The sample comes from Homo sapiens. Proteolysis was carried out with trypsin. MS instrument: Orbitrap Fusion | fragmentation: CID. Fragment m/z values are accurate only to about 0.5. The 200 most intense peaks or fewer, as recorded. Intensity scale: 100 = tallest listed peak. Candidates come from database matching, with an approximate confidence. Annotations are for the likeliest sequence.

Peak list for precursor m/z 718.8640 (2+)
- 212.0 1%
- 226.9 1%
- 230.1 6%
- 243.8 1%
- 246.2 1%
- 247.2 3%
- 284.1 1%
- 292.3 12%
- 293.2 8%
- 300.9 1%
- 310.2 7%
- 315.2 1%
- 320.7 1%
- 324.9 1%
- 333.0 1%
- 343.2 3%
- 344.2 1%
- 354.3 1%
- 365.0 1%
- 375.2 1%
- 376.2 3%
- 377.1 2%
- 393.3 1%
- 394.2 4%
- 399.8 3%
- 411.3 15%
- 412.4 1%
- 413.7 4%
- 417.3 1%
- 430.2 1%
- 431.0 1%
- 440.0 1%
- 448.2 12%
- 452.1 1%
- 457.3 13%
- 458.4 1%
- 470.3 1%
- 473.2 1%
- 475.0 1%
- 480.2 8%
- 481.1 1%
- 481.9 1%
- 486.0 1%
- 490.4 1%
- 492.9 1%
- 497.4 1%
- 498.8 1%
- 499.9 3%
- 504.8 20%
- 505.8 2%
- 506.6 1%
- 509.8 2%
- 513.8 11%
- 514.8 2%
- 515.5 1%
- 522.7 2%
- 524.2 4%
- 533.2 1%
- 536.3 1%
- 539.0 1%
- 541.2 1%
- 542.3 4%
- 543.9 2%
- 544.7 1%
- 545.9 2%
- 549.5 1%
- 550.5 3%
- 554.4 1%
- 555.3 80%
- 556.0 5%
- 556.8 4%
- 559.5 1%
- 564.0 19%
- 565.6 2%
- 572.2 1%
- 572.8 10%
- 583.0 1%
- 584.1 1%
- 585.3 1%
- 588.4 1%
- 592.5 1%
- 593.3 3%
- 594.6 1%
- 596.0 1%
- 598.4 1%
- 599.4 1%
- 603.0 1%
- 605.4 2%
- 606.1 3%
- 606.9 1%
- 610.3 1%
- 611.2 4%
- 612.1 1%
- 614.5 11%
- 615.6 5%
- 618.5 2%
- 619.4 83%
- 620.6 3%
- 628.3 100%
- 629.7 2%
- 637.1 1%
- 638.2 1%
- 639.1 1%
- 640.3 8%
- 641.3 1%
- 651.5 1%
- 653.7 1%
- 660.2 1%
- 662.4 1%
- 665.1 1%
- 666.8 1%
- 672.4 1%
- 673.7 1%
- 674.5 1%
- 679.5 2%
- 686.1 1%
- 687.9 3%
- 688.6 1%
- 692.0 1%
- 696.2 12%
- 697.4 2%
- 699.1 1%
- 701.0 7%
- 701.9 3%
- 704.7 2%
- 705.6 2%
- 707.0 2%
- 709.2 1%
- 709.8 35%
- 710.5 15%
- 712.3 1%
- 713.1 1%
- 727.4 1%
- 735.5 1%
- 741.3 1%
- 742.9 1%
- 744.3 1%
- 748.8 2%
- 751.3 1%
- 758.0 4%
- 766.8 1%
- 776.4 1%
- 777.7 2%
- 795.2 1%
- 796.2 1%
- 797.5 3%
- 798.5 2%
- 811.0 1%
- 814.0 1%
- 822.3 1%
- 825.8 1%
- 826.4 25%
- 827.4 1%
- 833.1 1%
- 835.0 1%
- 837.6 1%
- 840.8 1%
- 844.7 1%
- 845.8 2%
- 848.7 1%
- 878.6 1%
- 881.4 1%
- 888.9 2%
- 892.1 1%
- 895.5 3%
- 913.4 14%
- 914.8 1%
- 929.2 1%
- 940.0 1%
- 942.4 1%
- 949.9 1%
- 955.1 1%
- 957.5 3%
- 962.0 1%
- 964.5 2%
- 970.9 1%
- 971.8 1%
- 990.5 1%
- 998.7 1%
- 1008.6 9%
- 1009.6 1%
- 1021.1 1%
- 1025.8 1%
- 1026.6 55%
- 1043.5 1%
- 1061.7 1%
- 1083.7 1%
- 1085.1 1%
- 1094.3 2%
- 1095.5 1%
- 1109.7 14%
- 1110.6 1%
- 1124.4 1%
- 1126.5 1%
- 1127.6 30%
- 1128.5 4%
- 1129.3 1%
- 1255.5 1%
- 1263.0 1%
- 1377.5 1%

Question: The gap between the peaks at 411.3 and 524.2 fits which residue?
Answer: Subtraction gives 112.9, which matches the residue mass of leucine or isoleucine (L/I) (113.1).

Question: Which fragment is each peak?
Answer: 628.3 is b8^2 | 619.4 is b8-H2O^2 | 555.3 is b7-H2O^2 | 1026.6 is b6 | 709.8 is p-H2O^2 | 1127.6 is b7 | 826.4 is b4 | 504.8 is b6-H2O^2 | 411.3 is y3 | 913.4 is b5 | 1109.7 is b7-H2O | 457.3 is b5^2 | 292.3 is y2-H2O | 513.8 is b6^2 | 1008.6 is b6-H2O | 480.2 is b2 | 640.3 is b3 | 310.2 is y2 | 524.2 is y4 | 611.2 is y5 | 1128.5 is b7 iso1 | 394.2 is y3-NH3 | 797.5 is y6 | 957.5 is y7 | 895.5 is b5-H2O | 343.2 is b1 | 593.3 is y5-H2O | 1009.6 is b6-H2O iso1 | 827.4 is b4 iso1 | 412.4 is y3 iso1 | 481.1 is b2 iso1 | 1110.6 is b7-H2O iso1 | 641.3 is b3 iso1 | 612.1 is y5 iso1

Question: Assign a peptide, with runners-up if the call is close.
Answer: (tmt)-LHC(cam)WSLTQY - 0.99

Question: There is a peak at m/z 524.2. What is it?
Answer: m/z 524.2: y4, the last 4 residues (LTQY), charge 1+.